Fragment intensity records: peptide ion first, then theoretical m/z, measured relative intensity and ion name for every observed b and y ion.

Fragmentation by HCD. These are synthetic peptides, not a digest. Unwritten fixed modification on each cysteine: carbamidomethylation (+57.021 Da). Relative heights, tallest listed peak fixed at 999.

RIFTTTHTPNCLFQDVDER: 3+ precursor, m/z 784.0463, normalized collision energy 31
(175.119;198) <y1>;
(304.162;999) <y2>;
(419.188;99) <y3>;
(429.235;406) <b7 2+>;
(479.759;538) <b8 2+>;
(518.257;198) <y4>;
(585.307;77) <b10 2+>;
(591.266;11) <y9 2+>;
(619.356;55) <b5>;
(633.284;165) <y5>;
(648.288;11) <y10 2+>;
(665.322;154) <b11 2+>;
(696.814;439) <y11 2+>;
(720.404;439) <b6>;
(721.864;132) <b12 2+>;
(747.338;165) <y12 2+>;
(761.342;263) <y6>;
(795.398;44) <b13 2+>;
(815.868;22) <y13 2+>;
(857.463;307) <b7>;
(908.411;604) <y7>;
(916.941;66) <b15 2+>;
(958.510;472) <b8>;
(1021.495;176) <y8>;
(1023.989;121) <b17 2+>;
(1169.606;22) <b10>;
(1181.526;176) <y9>;
(1295.568;88) <y10>;
(1392.621;472) <y11>;
(1493.669;44) <y12>

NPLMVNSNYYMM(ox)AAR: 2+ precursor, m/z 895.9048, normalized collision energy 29
(175.119;80) <y1>;
(212.103;410) <b2>;
(246.156;40) <y2>;
(317.193;80) <y3>;
(325.187;999) <b3>;
(456.228;430) <b4>;
(464.229;60) <y4>;
(555.296;170) <b5>;
(595.269;110) <y5>;
(669.339;50) <b6>;
(756.371;20) <b7>;
(758.332;180) <y6>;
(838.883;160) <y14 2+>;
(921.396;120) <y7>;
(1033.477;10) <b9>;
(1035.439;160) <y8>;
(1122.471;290) <y9>;
(1236.514;729) <y10>;
(1335.582;559) <y11>;
(1466.623;400) <y12>;
(1579.707;60) <y13>

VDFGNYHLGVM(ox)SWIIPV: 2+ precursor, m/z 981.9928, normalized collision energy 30
(215.139;999) <y2>;
(328.223;80) <y3>;
(625.287;20) <b11 2+>;
(668.803;30) <b12 2+>;
(696.299;10) <b6>;
(761.843;40) <b13 2+>;
(818.385;10) <b14 2+>;
(833.358;50) <b7>;
(946.442;70) <b8>;
(1003.463;30) <b9>;
(1102.532;60) <b10>;
(1249.567;40) <b11>;
(1336.599;30) <b12>;
(1522.678;30) <b13>;
(1635.762;50) <b14>;
(1748.883;50) <y15>

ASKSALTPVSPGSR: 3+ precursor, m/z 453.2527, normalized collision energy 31
(159.076;40) <b2>;
(175.119;50) <y1>;
(208.616;200) <y4 2+>;
(252.132;70) <y5 2+>;
(262.151;10) <y2>;
(287.171;20) <b3>;
(319.172;110) <y3>;
(330.190;40) <b7 2+>;
(350.193;280) <y7 2+>;
(374.203;20) <b4>;
(378.716;50) <b8 2+>;
(400.717;20) <y8 2+>;
(416.225;539) <y4>;
(445.241;60) <b5>;
(503.257;999) <y5>;
(558.325;140) <b6>;
(602.326;270) <y6>;
(659.372;220) <b7>;
(699.378;460) <y7>;
(756.425;10) <b8>;
(800.426;20) <y8>;
(855.493;20) <b9>

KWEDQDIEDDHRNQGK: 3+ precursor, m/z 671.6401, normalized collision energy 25
(147.113;12) <y1>;
(204.134;25) <y2>;
(315.182;25) <b2>;
(370.202;387) <y6 2+>;
(427.715;112) <y7 2+>;
(444.224;25) <b3>;
(446.236;12) <y4>;
(485.228;75) <y8 2+>;
(549.750;12) <y9 2+>;
(559.251;87) <b4>;
(602.337;25) <y5>;
(606.292;200) <y10 2+>;
(663.805;37) <y11 2+>;
(706.292;37) <b11 2+>;
(727.835;200) <y12 2+>;
(739.396;37) <y6>;
(785.348;125) <y13 2+>;
(802.337;100) <b6>;
(841.364;87) <b13 2+>;
(849.869;387) <y14 2+>;
(854.423;25) <y7>;
(905.393;25) <b14 2+>;
(933.904;100) <b15 2+>;
(942.909;999) <y15 2+>;
(969.450;12) <y8>;
(1044.463;25) <b8>;
(1098.492;25) <y9>;
(1159.490;50) <b9>;
(1274.517;112) <b10>

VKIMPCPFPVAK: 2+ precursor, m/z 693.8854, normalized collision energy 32
(147.113;60) <y1>;
(218.150;130) <y2>;
(228.171;400) <b2>;
(317.218;20) <y3>;
(341.255;300) <b3>;
(409.715;10) <y7 2+>;
(414.271;430) <y4>;
(458.241;110) <y8 2+>;
(472.295;140) <b4>;
(487.254;10) <b8 2+>;
(523.762;40) <y9 2+>;
(561.340;20) <y5>;
(644.351;90) <y11 2+>;
(658.392;380) <y6>;
(729.379;30) <b6>;
(818.423;80) <y7>;
(915.476;999) <y8>;
(973.500;40) <b8>;
(1046.516;360) <y9>;
(1070.553;10) <b9>;
(1159.600;320) <y10>;
(1169.621;30) <b10>;
(1240.658;20) <b11>

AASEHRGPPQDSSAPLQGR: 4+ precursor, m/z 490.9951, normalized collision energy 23
(232.140;70) <y2>;
(285.672;979) <y5 2+>;
(321.190;50) <y6 2+>;
(360.199;350) <y3>;
(382.848;50) <b11 3+>;
(411.858;30) <b12 3+>;
(464.548;10) <b14 3+>;
(473.283;180) <y4>;
(496.899;20) <b15 3+>;
(516.255;40) <b10 2+>;
(570.336;659) <y5>;
(573.768;120) <b11 2+>;
(617.284;60) <b12 2+>;
(641.373;30) <y6>;
(660.800;350) <b13 2+>;
(696.319;999) <b14 2+>;
(728.405;30) <y7>;
(744.845;10) <b15 2+>;
(801.387;40) <b16 2+>

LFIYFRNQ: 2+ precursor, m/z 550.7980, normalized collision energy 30
(147.076;20) <y1>;
(261.160;779) <b2>;
(374.244;110) <b3>;
(417.220;90) <y3>;
(564.289;360) <y4>;
(727.352;999) <y5>;
(840.436;989) <y6>;
(987.505;150) <y7>

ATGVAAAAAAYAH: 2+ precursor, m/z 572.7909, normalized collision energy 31
(156.077;519) <y1>;
(173.092;330) <b2>;
(227.114;420) <y2>;
(230.114;190) <b3>;
(302.148;10) <y6 2+>;
(329.182;440) <b4>;
(337.666;10) <y7 2+>;
(373.185;10) <y8 2+>;
(390.177;360) <y3>;
(400.219;240) <b5>;
(408.704;20) <y9 2+>;
(461.214;290) <y4>;
(471.256;150) <b6>;
(532.251;380) <y5>;
(542.293;80) <b7>;
(603.289;500) <y6>;
(613.330;40) <b8>;
(674.326;619) <y7>;
(684.367;20) <b9>;
(745.363;639) <y8>;
(816.400;999) <y9>;
(915.468;50) <y10>;
(972.490;200) <y11>

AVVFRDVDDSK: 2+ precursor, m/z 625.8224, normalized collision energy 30
(147.113;180) <y1>;
(171.113;170) <b2>;
(234.145;839) <y2>;
(270.181;60) <b3>;
(349.172;210) <y3>;
(464.199;60) <y4>;
(491.235;10) <y8 2+>;
(540.770;110) <y9 2+>;
(573.351;30) <b5>;
(590.304;50) <y10 2+>;
(678.294;30) <y6>;
(688.378;120) <b6>;
(787.446;60) <b7>;
(834.395;10) <y7>;
(902.473;350) <b8>;
(981.464;120) <y8>;
(1017.500;999) <b9>;
(1080.532;160) <y9>;
(1104.532;140) <b10>

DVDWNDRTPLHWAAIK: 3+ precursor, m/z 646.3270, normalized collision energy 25
(147.113;55) <y1>;
(215.103;111) <b2>;
(363.208;111) <y6 2+>;
(588.350;55) <y5>;
(596.851;111) <y10 2+>;
(711.386;166) <y12 2+>;
(804.426;278) <y13 2+>;
(839.392;278) <b14 2+>;
(861.939;999) <y14 2+>;
(895.934;166) <b15 2+>

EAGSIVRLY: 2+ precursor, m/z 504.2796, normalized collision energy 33
(182.081;110) <y1>;
(201.087;70) <b2>;
(295.165;40) <y2>;
(332.213;30) <y5 2+>;
(345.140;20) <b4>;
(451.266;310) <y3>;
(550.335;999) <y4>;
(663.419;430) <y5>;
(713.394;10) <b7>;
(750.451;150) <y6>;
(807.472;599) <y7>;
(878.509;80) <y8>

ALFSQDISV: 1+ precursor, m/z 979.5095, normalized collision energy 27
(185.128;80) <b2>;
(205.118;30) <y2>;
(318.202;10) <y3>;
(332.197;200) <b3>;
(419.229;140) <b4>;
(433.229;20) <y4>;
(547.287;150) <b5>;
(561.288;80) <y5>;
(648.320;80) <y6>;
(662.314;999) <b6>;
(775.398;460) <b7>;
(795.388;60) <y7>;
(862.430;160) <b8>

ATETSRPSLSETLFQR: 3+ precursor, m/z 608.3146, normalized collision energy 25
(173.092;210) <b2>;
(175.119;20) <y1>;
(302.135;20) <b3>;
(303.178;30) <y2>;
(332.692;20) <y5 2+>;
(403.182;20) <b4>;
(440.730;20) <y7 2+>;
(450.246;190) <y3>;
(472.246;20) <b9 2+>;
(515.762;20) <b10 2+>;
(563.330;100) <y4>;
(580.283;20) <b11 2+>;
(589.314;30) <y10 2+>;
(630.807;30) <b12 2+>;
(646.315;40) <b6>;
(664.378;140) <y5>;
(667.365;40) <y11 2+>;
(710.881;190) <y12 2+>;
(761.405;559) <y13 2+>;
(793.420;60) <y6>;
(825.926;999) <y14 2+>;
(830.400;20) <b8>;
(876.450;70) <y15 2+>;
(880.452;60) <y7>;
(943.484;30) <b9>;
(1030.516;20) <b10>;
(1159.559;20) <b11>;
(1177.621;10) <y10>;
(1260.607;10) <b12>